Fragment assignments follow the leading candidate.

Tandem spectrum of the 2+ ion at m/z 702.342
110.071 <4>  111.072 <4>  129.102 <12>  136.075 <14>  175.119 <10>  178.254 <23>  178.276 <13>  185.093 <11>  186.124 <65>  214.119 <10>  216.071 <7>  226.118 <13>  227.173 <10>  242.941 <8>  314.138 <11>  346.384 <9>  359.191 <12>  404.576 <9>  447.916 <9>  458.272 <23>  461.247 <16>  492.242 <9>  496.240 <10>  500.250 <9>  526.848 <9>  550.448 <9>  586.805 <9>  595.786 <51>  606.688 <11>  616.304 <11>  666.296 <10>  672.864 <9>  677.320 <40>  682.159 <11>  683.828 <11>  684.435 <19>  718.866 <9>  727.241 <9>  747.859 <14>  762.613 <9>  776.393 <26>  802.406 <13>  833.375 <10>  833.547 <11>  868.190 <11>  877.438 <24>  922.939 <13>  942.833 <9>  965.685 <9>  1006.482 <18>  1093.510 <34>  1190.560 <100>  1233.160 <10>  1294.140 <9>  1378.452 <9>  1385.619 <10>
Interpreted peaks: 175.119 = y1; 461.247 = y4; 677.320 = y6; 776.393 = y7; 877.438 = y8; 1006.482 = y9; 1093.510 = y10; 1190.560 = y11; 595.786 = y11++; 214.119 = b2; 186.124 = a2; 185.093 = int PS
Possible peptides:
1) NVPSETVSEASQR - 0.99
Molecular formula: C56H94N18O24; Explained intensity: 46%; Bonds covered: 8 of 12; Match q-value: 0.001; Source protein: Centriolar and ciliogenesis-associated protein HYLS1 (HYLS1, Q96M11); Protein positions: 76-88; Organism: Homo sapiens; Measured neutral mass: 1402.669 Da; Residues the ladder does not order: N1-V2, S8-E9, A10-Q12

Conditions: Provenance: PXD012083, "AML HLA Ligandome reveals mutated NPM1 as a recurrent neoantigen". The sample originates from Homo sapiens. Experimental condition: clinical group: acute myeloid leukemia; extract: HLA-bound peptides (immunoprecipitation). Undigested sample; no protease applied. How were the ions fragmented? By HCD.